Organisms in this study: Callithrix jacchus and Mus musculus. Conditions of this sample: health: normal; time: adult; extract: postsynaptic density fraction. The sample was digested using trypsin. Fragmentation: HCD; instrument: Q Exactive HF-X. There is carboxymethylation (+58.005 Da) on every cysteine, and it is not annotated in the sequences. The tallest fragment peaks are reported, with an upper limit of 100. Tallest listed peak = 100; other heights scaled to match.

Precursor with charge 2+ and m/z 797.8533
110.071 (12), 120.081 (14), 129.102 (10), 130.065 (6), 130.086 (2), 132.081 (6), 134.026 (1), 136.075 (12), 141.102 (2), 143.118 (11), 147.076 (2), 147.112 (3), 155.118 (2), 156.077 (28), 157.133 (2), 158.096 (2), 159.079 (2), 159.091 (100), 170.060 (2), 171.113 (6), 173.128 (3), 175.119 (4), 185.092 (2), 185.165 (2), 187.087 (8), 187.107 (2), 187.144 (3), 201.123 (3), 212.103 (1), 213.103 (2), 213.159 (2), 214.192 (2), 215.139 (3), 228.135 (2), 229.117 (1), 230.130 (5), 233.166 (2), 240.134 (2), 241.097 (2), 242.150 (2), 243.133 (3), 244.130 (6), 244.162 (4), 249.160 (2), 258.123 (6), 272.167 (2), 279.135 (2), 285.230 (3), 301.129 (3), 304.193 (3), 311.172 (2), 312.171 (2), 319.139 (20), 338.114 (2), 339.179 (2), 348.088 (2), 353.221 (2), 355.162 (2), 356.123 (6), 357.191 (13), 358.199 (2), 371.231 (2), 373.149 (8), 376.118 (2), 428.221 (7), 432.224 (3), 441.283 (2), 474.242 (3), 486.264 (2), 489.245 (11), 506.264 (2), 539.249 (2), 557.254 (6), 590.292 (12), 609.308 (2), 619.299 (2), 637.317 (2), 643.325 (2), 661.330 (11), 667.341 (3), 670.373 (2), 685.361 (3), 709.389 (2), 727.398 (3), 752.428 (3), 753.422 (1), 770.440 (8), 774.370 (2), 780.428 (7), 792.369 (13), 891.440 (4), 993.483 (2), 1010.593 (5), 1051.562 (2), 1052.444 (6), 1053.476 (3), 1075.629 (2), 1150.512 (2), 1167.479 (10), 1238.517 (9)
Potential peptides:
1. GLWADCVMATGLYH (99%)
Modified residues: only the fixed ones
Chemical formula: C71H103N17O21S2
Backbone bonds with an ion: 12 of 13
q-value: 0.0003
Observed mass: 1593.692 Da
Order not fixed by the main ion series: G1-L2
Annotated peaks: 156.077 is y1; 319.139 is y2; 432.224 is y3; 489.245 is y4; 590.292 is y5; 661.330 is y6; 792.369 is y7; 891.440 is y8; 1052.444 is y9; 1167.479 is y10; 1238.517 is y11; 171.113 is b2; 357.191 is b3; 301.129 is y2-H2O; 643.325 is y6-H2O; 339.179 is b3-H2O; 143.118 is a2; 230.130 is WA-CO internal; 258.123 is WA internal; 348.088 is ADC internal; 373.149 is WAD internal; 376.118 is DCV internal; 110.071 is immonium H; 136.075 is immonium Y; 159.091 is immonium W